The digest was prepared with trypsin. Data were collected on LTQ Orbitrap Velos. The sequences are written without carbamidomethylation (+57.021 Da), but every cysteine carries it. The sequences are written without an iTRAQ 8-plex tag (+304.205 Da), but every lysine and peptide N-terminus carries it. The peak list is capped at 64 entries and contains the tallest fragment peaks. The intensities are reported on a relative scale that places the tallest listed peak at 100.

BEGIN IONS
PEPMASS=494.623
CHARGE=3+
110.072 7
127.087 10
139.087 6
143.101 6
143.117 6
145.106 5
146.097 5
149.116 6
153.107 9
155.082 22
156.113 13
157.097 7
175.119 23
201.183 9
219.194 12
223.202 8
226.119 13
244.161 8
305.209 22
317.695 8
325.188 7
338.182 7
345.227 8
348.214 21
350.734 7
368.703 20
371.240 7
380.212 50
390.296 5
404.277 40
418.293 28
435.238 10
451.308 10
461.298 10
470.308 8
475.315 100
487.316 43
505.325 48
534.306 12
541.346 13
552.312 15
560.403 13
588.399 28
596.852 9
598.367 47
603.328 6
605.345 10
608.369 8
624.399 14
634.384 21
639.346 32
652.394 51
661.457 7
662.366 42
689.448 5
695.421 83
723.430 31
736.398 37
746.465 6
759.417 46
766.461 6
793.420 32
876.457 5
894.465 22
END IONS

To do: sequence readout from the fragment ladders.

Neutral mass 1480.847 Da (precursor m/z 494.623, 3+).

y-ion ladder, read starting at the C-terminus, from H2O plus a proton (19.018):
y1 175.119: +156.101 = R
y2 338.182: +163.063 = Y
y4 552.312: +214.130 = a gap that could be L/I + T
y5 639.346: +87.034 = S
y6 736.398: +97.052 = P
y7 793.420: +57.022 = G
y8 894.465: +101.045 = T
Subtract the last y ion from the whole peptide (MH+): 587.39 = a stretch that the mass alone does not identify

Stepping through the b ions from the N-terminus, beginning from a proton (1.007):
b1 418.293: +417.286 = L/I with the terminal +304.21
b2 475.315: +57.022 = G
b3 588.399: +113.084 = L/I
b4 689.448: +101.049 = T
b5 746.465: +57.017 = G

Sequence with mass gaps: LGLTGPS[gap 214.130]YR. Mass does not tell L from I, so L stands for either.

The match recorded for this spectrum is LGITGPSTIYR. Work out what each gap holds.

TI accounts for the 214.130 gap (calc. 214.132).
The whole peptide comes to 1480.856 Da, against 1480.847 measured.

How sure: 99%
Fragment annotation:
475.315 b2
736.398 y6
639.346 y5
793.420 y7
588.399 b3
418.293 b1
175.119 y1
894.465 y8
305.209 whole tag
368.703 y6++
552.312 y4
560.403 a3
534.306 y4-H2O
661.457 a4
338.182 y2
746.465 b5
390.296 a1
689.448 b4
876.457 y8-H2O